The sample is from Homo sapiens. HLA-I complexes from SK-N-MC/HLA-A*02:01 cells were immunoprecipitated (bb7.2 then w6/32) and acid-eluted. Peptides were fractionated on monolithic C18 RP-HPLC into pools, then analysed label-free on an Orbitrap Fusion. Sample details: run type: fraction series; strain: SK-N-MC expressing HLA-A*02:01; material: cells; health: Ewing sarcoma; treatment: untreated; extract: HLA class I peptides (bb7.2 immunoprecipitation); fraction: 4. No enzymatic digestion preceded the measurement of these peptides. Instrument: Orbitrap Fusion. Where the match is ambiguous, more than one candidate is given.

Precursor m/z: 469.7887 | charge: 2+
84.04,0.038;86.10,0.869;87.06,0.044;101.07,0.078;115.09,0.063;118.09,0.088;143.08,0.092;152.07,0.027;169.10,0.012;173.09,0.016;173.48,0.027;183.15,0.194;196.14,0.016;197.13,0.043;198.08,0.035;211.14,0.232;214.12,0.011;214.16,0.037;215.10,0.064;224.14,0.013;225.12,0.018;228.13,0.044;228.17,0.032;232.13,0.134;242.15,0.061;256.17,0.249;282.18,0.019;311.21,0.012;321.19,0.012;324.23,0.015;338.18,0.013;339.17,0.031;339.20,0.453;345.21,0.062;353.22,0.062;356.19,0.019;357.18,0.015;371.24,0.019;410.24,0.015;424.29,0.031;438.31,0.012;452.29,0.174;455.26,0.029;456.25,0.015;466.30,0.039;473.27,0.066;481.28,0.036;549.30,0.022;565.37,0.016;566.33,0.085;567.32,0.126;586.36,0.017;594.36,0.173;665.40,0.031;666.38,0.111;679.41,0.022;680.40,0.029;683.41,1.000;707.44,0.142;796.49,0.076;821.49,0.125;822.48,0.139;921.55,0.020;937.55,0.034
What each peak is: 118.09 -> y1, 232.13 -> y2, 345.21 -> y3, 473.27 -> y4, 586.36 -> y5, 683.41 -> y6, 796.49 -> y7, 143.08 -> b2, 256.17 -> b3, 353.22 -> b4, 466.30 -> b5, 594.36 -> b6, 707.44 -> b7, 821.49 -> b8, 214.12 -> y2-H2O, 215.10 -> y2-NH3, 455.26 -> y4-H2O, 456.25 -> y4-NH3, 666.38 -> y6-NH3, 115.09 -> a2, 228.17 -> a3, 438.31 -> a5, 183.15 -> internal-IP-CO, 211.14 -> internal-IP, 214.16 -> internal-IQ-CO, 228.13 -> internal-IN, 242.15 -> internal-IQ, 282.18 -> internal-AIP, 324.23 -> internal-IPI, 339.20 -> internal-PIQ, 356.19 -> internal-QIN, 452.29 -> internal-IPIQ, 566.33 -> internal-PIQIN, 84.04 -> Imm-Q-NH3, 86.10 -> Imm-L/I, 87.06 -> Imm-N, 101.07 -> Imm-Q
Match: AAIPIQINV (99%)
Mods: none
Monoisotopic mass: 937.5597 Da
Share of listed intensity explained: 86%
Bonds covered: 7 of 8
Source protein: Large proline-rich protein BAG6 (BAG6, P46379)
Organism: Homo sapiens
Precursor neutral mass: 937.563 Da
Order taken from the database: none